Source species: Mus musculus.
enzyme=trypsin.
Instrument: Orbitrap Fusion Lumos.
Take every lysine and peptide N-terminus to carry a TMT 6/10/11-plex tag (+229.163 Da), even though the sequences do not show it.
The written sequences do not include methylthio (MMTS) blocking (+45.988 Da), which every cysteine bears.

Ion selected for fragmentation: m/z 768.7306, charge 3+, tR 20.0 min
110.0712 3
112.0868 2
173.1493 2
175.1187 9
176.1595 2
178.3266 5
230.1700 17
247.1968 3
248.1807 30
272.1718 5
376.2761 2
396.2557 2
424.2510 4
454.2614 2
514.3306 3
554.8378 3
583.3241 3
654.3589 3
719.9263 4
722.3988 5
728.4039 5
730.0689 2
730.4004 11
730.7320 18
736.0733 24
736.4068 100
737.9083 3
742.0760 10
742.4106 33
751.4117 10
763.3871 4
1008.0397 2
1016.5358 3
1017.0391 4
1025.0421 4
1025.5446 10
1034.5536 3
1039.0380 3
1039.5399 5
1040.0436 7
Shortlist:
* AGRS(+79.97)QEEEKPPPPSTR, probability 90%
Precursor mass error: +1.0 ppm
Explained intensity: 20%
Bond coverage: 5 of 15
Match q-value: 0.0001
Residues whose order the peaks leave open: A1-R3, S4-E8, P11-T15
Annotation: 112.09 is imm(R-17) | 175.12 is y1 | 230.17 is whole tag | 514.33 is b3 | 554.84 is y8(2+) | 654.36 is y6 | 728.40 is b9-98(2+) | 736.07 is prec-98(3+) | 751.41 is y7